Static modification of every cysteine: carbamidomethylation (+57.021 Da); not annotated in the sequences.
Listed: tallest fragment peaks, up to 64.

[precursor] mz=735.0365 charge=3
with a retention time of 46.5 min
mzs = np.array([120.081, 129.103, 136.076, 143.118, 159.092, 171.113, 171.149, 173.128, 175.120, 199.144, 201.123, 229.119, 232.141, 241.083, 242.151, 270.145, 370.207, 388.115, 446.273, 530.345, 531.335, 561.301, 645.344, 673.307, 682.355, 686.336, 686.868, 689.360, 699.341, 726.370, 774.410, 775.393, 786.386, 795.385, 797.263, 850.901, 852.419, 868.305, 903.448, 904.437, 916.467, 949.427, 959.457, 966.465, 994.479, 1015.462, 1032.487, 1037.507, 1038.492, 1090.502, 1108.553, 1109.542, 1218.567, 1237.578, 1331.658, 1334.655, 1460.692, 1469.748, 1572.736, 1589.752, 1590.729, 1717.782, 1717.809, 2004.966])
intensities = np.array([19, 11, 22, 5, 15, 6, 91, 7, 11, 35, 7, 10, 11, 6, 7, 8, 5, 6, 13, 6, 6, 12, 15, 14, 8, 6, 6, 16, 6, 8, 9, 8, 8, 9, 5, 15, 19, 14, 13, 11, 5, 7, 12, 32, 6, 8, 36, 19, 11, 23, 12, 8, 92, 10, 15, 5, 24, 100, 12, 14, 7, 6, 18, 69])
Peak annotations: 129.103 y1-H2O; 159.092 imm(W); 171.149 a2; 173.128 internal SL-CO; 199.144 b2; 201.123 internal SL; 229.119 internal DL; 242.151 internal LQ; 530.345 y4; 726.370 b7-NH3; 774.410 y6; 786.386 y12-H2O 2+; 795.385 y12 2+; 850.901 y13-NH3 2+; 903.448 y7; 959.457 y15 2+; 994.479 y16-NH3 2+; 1015.462 y8-NH3; 1032.487 y8; 1218.567 y9; 1331.658 y10; 1460.692 y11; 1572.736 y12-NH3; 1589.752 y12; 1717.809 y13; 2004.966 y16
Candidates, best first:
- VVSSLQQ[+0.9840]EIWEEEDLNRK: probable
Modified residues: deamidation on Q7
Formula: C95H151N25O35
Intensity explained: 52%
Bond coverage: 11 of 17
Protein match: Nestin (NES, P48681)
Species: Homo sapiens
Neutral mass: 2202.088 Da

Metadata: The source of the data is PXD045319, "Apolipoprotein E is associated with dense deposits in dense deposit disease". Organism: Homo sapiens. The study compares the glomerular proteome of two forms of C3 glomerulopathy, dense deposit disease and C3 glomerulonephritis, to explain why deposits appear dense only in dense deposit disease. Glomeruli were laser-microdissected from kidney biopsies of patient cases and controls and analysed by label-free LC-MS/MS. Protein digestion was performed with trypsin.